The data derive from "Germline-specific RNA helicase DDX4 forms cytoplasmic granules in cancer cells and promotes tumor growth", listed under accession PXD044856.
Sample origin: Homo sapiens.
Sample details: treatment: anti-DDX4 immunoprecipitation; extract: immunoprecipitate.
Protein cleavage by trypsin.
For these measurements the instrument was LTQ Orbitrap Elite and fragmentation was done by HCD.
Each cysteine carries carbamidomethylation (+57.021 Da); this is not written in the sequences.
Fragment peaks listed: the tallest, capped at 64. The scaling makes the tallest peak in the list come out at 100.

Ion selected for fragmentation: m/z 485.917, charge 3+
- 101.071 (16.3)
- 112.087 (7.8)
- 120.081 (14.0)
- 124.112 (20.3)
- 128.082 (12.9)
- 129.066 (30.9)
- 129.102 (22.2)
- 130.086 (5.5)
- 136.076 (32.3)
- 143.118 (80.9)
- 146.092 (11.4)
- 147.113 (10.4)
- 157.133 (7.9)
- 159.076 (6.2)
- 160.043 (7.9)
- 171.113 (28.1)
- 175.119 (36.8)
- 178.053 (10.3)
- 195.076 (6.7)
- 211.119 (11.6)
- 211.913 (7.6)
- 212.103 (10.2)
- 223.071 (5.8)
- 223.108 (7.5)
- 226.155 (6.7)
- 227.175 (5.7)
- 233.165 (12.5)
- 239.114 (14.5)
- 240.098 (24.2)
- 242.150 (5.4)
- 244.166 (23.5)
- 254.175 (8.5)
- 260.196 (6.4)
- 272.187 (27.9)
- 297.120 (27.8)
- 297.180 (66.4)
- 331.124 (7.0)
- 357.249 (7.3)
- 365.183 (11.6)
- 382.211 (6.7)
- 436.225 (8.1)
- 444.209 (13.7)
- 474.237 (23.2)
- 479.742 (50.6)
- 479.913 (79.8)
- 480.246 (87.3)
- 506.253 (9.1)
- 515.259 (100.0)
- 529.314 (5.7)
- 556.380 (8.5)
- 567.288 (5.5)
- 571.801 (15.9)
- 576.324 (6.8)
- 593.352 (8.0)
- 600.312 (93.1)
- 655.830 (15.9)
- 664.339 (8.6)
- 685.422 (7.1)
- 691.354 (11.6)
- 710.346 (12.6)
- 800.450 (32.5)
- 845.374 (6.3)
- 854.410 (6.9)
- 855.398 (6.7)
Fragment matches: 175.119 y1 +R | 593.352 y4 +YVR | 297.180 y4^2 | 436.225 y6^2 +YD | 479.742 y7^2 +S | 515.259 y8^2 +A | 571.801 y9^2 +L | 600.312 y10^2 +G | 664.339 y11^2 +Q | 576.324 y4-NH3 | 691.354 y5-NH3 | 854.410 y6-NH3 | 506.253 y8-H2O^2 | 655.830 y11-NH3^2 | 239.114 b2-H2O | 240.098 b2-NH3 | 297.120 b3-NH3 | 567.288 b6-H2O | 845.374 b8-H2O | 101.071 a1 | 479.913 prec-H2O^3 | 480.246 prec-NH3^3 | 143.118 GL-CO internal | 159.076 AS internal | 171.113 GL internal | 242.150 GLA internal | 112.087 imm R-NH3 | 136.076 imm Y
Candidate sequences:
1. QQGLASYDYVRR - near certain, 99%
Elemental formula: C63H98N20O20 | Monoisotopic mass: 1454.7266 Da | Backbone bonds with an ion: 8 of 11 | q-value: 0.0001 | Observed mass: 1454.729 Da | Residues the ladder does not order: Y7-D8, Y9-R11